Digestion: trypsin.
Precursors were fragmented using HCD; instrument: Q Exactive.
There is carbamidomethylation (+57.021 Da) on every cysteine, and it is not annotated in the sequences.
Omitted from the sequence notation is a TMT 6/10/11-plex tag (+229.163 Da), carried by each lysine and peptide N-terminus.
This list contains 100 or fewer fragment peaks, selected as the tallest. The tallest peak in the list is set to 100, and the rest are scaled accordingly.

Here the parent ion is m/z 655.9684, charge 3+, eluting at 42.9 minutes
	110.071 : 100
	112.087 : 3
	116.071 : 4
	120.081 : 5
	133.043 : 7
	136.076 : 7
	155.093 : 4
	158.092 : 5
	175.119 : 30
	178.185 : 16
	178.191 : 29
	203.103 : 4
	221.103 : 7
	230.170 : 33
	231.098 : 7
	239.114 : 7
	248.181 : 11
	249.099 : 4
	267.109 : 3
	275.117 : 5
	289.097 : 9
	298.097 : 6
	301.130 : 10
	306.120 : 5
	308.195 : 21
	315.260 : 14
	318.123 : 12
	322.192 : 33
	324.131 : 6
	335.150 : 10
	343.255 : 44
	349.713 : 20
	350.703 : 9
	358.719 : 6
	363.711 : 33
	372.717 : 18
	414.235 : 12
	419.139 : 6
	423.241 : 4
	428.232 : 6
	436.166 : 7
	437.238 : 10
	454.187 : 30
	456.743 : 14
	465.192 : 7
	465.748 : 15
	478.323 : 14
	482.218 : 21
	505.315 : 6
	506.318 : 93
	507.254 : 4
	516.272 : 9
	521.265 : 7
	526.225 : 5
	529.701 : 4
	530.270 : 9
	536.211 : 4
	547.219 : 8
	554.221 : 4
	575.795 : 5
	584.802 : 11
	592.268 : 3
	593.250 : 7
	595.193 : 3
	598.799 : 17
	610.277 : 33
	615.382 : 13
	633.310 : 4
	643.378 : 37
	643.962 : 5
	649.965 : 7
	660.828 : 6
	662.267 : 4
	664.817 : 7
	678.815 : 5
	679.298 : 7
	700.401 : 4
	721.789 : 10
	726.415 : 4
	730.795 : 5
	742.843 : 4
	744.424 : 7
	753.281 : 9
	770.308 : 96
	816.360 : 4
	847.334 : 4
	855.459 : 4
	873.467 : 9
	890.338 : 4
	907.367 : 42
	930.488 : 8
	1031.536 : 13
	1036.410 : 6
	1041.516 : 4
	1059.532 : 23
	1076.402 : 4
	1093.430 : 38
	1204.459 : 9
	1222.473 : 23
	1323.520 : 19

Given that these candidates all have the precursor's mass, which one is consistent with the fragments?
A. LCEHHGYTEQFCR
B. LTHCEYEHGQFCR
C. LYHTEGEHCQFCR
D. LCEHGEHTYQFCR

Candidate C. The number of matched b and y ions is 7 for A, 7 for B, 29 for C and 7 for D.

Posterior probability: 0.99
Peaks accounted for:
110.07 → Imm-H
112.09 → Imm-R-NH3
120.08 → Imm-F
133.04 → Imm-C(cam)
136.08 → Imm-Y
158.09 → y(1)-NH3+
175.12 → y(1)+
203.10 → int(TE-CO)
221.10 → int(HT-H2O)
230.17 → intact tag
231.10 → int(TE)
239.11 → int(HT)
249.10 → int(EH-H2O)
267.11 → int(EH)
289.10 → int(CQ)
298.10 → int(HC)
301.13 → int(YH)
306.12 → int(GEH-H2O)
315.26 → a(1)+
318.12 → y(2)-NH3+
322.19 → b(3)++
324.13 → int(GEH)
335.15 → y(2)+
343.26 → b(1)+
363.71 → b(4)-H2O++
372.72 → b(4)++
428.23 → b(5)-H2O++
436.17 → int(CQF)
437.24 → b(5)++
454.19 → y(6)++
456.74 → b(6)-H2O++
465.19 → y(3)-NH3+
465.75 → b(6)++
478.32 → a(2)+
482.22 → y(3)+
506.32 → b(2)+
521.27 → b(7)-H2O++
530.27 → b(7)++
547.22 → y(8)++
592.27 → y(4)-H2O+
593.25 → y(4)-NH3+
598.80 → b(8)++
610.28 → y(4)+
615.38 → a(3)+
643.38 → b(3)+
649.97 → parent-H2O+++
662.27 → y(10)++
678.82 → b(9)++
721.79 → y(11)-H2O++
726.42 → b(4)-H2O+
730.80 → y(11)++
742.84 → b(10)++
744.42 → b(4)+
753.28 → y(5)-NH3+
770.31 → y(5)+
855.46 → b(5)-H2O+
873.47 → b(5)+
890.34 → y(6)-NH3+
907.37 → y(6)+
930.49 → b(6)+
1031.54 → a(7)+
1036.41 → y(7)+
1041.52 → b(7)-H2O+
1059.53 → b(7)+
1076.40 → y(8)-NH3+
1093.43 → y(8)+
1204.46 → y(9)-H2O+
1222.47 → y(9)+
1323.52 → y(10)+